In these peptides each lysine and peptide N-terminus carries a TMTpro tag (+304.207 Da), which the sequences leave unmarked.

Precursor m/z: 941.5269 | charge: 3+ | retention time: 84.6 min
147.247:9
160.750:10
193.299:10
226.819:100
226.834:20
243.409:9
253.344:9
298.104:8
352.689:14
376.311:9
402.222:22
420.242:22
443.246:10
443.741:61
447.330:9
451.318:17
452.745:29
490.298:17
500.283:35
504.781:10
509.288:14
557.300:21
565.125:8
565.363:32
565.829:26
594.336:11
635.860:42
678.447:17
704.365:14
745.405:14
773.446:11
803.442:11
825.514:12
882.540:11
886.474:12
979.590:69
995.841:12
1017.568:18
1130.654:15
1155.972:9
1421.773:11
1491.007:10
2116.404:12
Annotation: 451.318 y1 +K, 565.363 y2 +N, 678.447 y3 +I, 825.514 y4 +F, 882.540 y5 +G, 979.590 y6 +P, 490.298 y6^2, 1421.773 y10, 420.242 b1 +N[+0.9840], 557.300 b2 +H, 704.365 b3 +F, 352.689 b3^2, 803.442 b4 +V, 402.222 b4^2, 452.745 b5^2 +T, 1017.568 b6 +I, 509.288 b6^2, 1130.654 b7 +L, 565.829 b7^2, 594.336 b8^2 +G, 886.474 b5-H2O, 443.741 b5-H2O^2, 500.283 b6-H2O^2, 635.860 b9-H2O^2
Sequences that fit:
1) N[+0.9840]HFVTILGTIQGEQPGFINK [confident, 99%]
PTMs: deamidation on N1
Elemental formula: C117[13C]14H206N28[15N]4O36
Calculated mass: 2821.5624 Da
Intensity explained: 66%
Cleavages seen: 15 of 19
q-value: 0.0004
Residues whose order the peaks leave open: T9-I10, Q11-Q14

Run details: Enzyme: trypsin. Acquisition was done on Orbitrap Fusion Lumos.